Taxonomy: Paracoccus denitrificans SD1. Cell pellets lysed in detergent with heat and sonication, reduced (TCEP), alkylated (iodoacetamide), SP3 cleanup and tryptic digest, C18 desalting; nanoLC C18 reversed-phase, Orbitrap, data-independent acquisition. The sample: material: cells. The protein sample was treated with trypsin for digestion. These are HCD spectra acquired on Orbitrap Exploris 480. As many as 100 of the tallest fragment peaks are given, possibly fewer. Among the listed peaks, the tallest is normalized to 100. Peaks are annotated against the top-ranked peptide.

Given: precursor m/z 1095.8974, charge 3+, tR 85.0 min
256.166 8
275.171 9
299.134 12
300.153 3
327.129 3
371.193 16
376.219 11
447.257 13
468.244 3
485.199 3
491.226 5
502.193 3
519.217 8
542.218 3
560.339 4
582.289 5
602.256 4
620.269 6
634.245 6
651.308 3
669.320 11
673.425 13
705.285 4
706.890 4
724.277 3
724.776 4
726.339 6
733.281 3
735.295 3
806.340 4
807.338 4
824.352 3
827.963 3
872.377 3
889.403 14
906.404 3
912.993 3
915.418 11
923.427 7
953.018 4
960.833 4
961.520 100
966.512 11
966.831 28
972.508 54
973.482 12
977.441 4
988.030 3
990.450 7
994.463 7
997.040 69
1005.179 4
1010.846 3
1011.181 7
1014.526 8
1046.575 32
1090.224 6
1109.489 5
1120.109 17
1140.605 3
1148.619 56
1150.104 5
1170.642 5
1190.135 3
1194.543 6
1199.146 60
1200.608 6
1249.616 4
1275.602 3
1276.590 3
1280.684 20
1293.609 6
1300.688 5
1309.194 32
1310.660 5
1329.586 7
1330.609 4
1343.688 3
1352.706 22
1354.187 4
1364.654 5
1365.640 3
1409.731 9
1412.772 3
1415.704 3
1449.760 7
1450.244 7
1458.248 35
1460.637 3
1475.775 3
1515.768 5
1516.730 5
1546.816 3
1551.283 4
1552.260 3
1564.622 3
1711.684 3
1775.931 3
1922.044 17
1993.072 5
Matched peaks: 275.171 y3+ +GAK; 376.219 y4+ +T; 447.257 y5+ +A; 560.339 y6+ +I; 673.425 y7+ +I; 1170.642 y11+; 1412.772 y13+ +LE; 706.890 y13++; 912.993 y17++; 1922.044 y18+ +P; 961.520 y18++; 1993.072 y19+ +A; 997.040 y19++; 1046.575 y20++ +V; 1120.109 y21++ +F; 1148.619 y22++ +G; 1199.146 y23++ +T; 1280.684 y24++ +Y; 1309.194 y25++ +G; 1352.706 y26++ +S; 1409.731 y27++ +N; 1458.248 y28++ +P; 1515.768 y29++ +D; 1010.846 y29+++; 1551.283 y30++ +A; 256.166 b3+ +ALA; 371.193 b4+ +D; 468.244 b5+ +P; 582.289 b6+ +N; 669.320 b7+ +S; 726.339 b8+ +G; 889.403 b9+ +Y; 990.450 b10+ +T; 1194.543 b12+ +GF; 1293.609 b13+ +V; 1364.654 b14+ +A; 1249.616 b24++; 953.018 y18-NH3++; 988.030 y19-H2O++; 1190.135 y23-H2O++; 1343.688 y26-H2O++; 651.308 b7-H2O+; 872.377 b9-NH3+; 1275.602 b13-H2O+; 1276.590 b13-NH3+; 1090.224 precursor-NH3+++; 299.134 internal PNS; 300.153 internal LAD; 327.129 internal DPN; 519.217 internal PNSGY; 620.269 internal PNSGYT; 1011.181 y29+++ iso1
Interpretation: ALADPNSGYTGFVAPGNQILERPEDIIATGAK (confidence 99%)
Modifications: none
Theoretical neutral mass: 3284.6677 Da
Share of listed intensity explained: 70%
Cleavages seen: 22 of 31
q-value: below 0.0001
Protein's organism: Paracoccus denitrificans
Stretches of unproven order: A1-L2, G16-I19, L20-E21, R22-E24, G30-K32